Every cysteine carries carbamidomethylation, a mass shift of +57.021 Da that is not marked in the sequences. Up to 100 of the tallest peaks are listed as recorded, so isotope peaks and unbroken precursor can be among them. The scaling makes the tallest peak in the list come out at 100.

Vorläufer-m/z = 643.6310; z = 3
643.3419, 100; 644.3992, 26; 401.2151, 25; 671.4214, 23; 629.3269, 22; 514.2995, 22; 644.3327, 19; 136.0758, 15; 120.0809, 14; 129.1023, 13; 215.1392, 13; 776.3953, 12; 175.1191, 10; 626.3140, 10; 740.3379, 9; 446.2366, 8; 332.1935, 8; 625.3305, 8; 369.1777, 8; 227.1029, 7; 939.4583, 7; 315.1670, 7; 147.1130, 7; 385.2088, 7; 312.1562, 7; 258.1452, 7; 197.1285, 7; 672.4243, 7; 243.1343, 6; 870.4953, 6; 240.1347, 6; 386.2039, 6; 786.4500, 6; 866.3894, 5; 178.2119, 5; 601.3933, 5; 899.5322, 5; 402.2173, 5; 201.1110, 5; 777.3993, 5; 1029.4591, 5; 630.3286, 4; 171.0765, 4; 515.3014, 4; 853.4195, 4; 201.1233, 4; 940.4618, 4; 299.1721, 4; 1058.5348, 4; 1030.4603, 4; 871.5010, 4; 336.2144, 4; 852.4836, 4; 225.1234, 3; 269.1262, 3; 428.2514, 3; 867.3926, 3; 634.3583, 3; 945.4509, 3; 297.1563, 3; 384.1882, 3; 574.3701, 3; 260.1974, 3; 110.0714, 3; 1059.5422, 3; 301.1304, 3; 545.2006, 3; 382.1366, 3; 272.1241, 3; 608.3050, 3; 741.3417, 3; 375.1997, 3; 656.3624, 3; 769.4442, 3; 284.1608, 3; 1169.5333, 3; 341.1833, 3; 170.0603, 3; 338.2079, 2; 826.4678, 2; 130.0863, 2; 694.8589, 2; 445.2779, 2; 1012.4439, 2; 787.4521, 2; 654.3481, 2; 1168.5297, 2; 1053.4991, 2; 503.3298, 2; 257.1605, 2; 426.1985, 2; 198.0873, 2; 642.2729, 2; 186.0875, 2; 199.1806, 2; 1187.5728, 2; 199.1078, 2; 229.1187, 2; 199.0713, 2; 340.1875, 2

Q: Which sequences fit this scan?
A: (ac)-ELLESM(ox)DNYFDLPER
Certainty: 0.90

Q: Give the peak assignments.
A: y1 at 175.1191 | y3 at 401.2151 | y3^2 at 201.1110 | y4 at 514.2995 | y5 at 629.3269 | y5^2 at 315.1670 | y6 at 776.3953 | y7 at 939.4583 | y8 at 1053.4991 | y9 at 1168.5297 | y3-NH3 at 384.1882 | internal LPE at 340.1875 | Imm-F at 120.0809 | Imm-Y at 136.0758 | y3 M+1 at 402.2173 | y4 M+1 at 515.3014 | y5 M+1 at 630.3286 | y6 M+1 at 777.3993 | y7 M+1 at 940.4618 | y9 M+1 at 1169.5333

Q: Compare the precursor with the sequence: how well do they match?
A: Error in ppm: +10.5 (calculated m/z 643.6243).